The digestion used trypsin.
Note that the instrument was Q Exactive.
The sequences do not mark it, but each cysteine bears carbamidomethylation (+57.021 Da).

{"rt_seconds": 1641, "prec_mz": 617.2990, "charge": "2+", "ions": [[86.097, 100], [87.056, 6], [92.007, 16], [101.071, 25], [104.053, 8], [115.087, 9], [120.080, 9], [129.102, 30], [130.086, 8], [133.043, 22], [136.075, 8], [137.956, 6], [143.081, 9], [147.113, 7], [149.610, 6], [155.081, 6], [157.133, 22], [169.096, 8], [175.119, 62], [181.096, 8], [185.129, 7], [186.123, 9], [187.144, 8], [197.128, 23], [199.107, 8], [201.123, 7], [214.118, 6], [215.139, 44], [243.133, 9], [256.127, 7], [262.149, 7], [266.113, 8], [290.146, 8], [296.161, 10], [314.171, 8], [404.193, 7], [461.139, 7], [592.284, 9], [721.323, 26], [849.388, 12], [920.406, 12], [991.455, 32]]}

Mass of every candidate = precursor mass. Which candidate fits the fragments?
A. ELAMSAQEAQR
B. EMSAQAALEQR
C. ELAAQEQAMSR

C.

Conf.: 0.99
Interpreted peaks:
immonium L/I 86.097
immonium Q 101.071
immonium M 104.053
internal AA-CO 115.087
internal AA 143.081
internal LA-CO 157.133
y1 175.119
internal LA 185.129
a2 215.139
b2 243.133
y2 262.149
b3-H2O 296.161
b3 314.171
y5 592.284
y6 721.323
y7 849.388
y9 991.455